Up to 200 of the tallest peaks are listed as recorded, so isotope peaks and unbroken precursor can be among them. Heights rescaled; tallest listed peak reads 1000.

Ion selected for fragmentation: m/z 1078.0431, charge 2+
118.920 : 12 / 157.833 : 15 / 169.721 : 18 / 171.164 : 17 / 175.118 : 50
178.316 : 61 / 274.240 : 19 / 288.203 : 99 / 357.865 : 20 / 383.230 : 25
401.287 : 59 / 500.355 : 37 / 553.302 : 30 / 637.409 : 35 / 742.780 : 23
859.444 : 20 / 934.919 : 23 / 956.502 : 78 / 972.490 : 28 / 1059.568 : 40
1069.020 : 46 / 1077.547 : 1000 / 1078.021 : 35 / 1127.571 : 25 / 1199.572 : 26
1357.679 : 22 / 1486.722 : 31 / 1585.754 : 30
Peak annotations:
- y2+, 288.20
- y8+, 956.50
- y3+, 401.29
- y1+, 175.12
- precursor-H2O++, 1069.02
- y4+, 500.36
- y5+, 637.41
- y13+, 1486.72
- b6-NH3+, 553.30
- y14+, 1585.75
- b12+, 1199.57
- y10+, 1127.57
- y12+, 1357.68
- y7+, 859.44
Likeliest peptide: QGISAIVETEGNPAC[Trioxidation]HVILR
Estimated confidence: 0.85
Not ruled out: none of these (prob. 0.15)
Theoretical neutral mass: 2154.0739 Da
Precursor error: -1.1 ppm
Intensity explained: 31%
Bonds covered: 11 of 19
Neutral mass: 2154.072 Da

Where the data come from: Species listed for the study: Yarrowia lipolytica and Rhodotorula toruloides. The sample: strain: IFO0880; material: cells; method: label-free data-dependent acquisition, Orbitrap Fusion Lumos. Digested with trypsin. Note that fragmentation was by HCD.